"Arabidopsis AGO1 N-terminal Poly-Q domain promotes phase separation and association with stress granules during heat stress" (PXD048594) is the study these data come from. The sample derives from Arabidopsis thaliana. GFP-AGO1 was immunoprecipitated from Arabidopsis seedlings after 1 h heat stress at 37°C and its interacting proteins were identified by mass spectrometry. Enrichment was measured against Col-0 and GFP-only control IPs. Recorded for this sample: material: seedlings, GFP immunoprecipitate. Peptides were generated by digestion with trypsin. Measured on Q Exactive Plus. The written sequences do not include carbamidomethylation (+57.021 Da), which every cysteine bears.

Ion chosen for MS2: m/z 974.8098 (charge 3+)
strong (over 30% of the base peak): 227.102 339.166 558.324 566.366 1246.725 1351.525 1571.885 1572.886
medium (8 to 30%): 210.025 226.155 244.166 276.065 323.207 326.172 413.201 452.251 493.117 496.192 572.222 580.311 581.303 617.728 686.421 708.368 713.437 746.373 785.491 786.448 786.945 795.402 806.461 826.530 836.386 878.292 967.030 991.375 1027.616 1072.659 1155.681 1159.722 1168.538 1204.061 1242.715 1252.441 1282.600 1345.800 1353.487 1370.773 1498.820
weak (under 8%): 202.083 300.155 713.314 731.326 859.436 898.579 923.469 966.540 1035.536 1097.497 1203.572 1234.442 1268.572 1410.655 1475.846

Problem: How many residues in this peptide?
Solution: Its length is 25 residues.

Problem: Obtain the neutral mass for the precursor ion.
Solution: From (m/z − 1.00728) × 3 we get 2921.408 Da.

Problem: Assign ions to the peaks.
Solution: {"244.17": "y2", "566.37": "y5", "713.44": "y6", "826.53": "y7", "1072.66": "y9", "1246.73": "y11", "1345.80": "y12", "1571.89": "y14", "786.45": "y14²⁺", "276.07": "b2", "493.12": "b4", "878.29": "b7", "991.38": "b8", "496.19": "b8²⁺", "1252.44": "b10", "1351.53": "b11", "226.16": "y2-H2O", "1234.44": "b10-H2O", "617.73": "b10-H2O²⁺", "323.21": "int. PPK", "326.17": "int. VPE", "413.20": "int. PEVS", "731.33": "int. PCICTV", "786.95": "y14²⁺+i", "1572.89": "y14+i"}

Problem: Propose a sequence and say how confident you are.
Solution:
1) DCGCKPCICTVPEVSSVFIFPPKPK - 99%

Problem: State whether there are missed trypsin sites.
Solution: There are none.

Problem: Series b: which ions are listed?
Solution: b2, b4, b7, b8, b10 and b11.

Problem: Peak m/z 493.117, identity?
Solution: The peak at m/z 493.117 is assigned to b4, which represents the first 4 residues (DCGC), charge 1+.

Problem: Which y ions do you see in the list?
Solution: y2, y5, y6, y7, y9, y11, y12 and y14.